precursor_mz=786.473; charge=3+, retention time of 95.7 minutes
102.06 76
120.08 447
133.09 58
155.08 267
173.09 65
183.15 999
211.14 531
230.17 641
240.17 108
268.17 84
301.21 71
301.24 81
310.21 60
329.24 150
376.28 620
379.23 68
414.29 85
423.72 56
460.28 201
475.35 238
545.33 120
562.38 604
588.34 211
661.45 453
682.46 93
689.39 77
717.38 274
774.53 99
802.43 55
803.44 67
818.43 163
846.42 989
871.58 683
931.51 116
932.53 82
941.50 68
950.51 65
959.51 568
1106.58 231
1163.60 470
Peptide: [TMT6plex]-VMQEEIFGPILPIVSVK[TMT6plex]
Certainty: confident, 99%
Also possible: -
Matched intensity: 90% | Bonds covered: 14 of 16 | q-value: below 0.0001 | Order not shown by the fragments: P9-L11
Fragment ions:
m/z 376.28: y1
m/z 475.35: y2
m/z 562.38: y3
m/z 661.45: y4
m/z 774.53: y5
m/z 871.58: y6
m/z 329.24: b1
m/z 460.28: b2
m/z 588.34: b3
m/z 717.38: b4
m/z 846.42: b5
m/z 959.51: b6
m/z 1106.58: b7
m/z 1163.60: b8
m/z 941.50: b6-H2O
m/z 301.24: a1
m/z 689.39: a4
m/z 818.43: a5
m/z 931.51: a6
m/z 155.08: internal GP
m/z 183.15: internal PI-CO
m/z 211.14: internal PI
m/z 268.17: internal GPI
m/z 310.21: internal PIV
m/z 102.06: imm(E)
m/z 120.08: imm(F)
m/z 230.17: whole tag

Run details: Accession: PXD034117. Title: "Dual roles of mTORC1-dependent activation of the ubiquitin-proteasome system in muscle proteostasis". Sample source (organism): Mus musculus. Recorded for this sample: material: skeletal muscle. Proteolysis: trypsin. Tandem mass spectra were obtained on Q Exactive HF.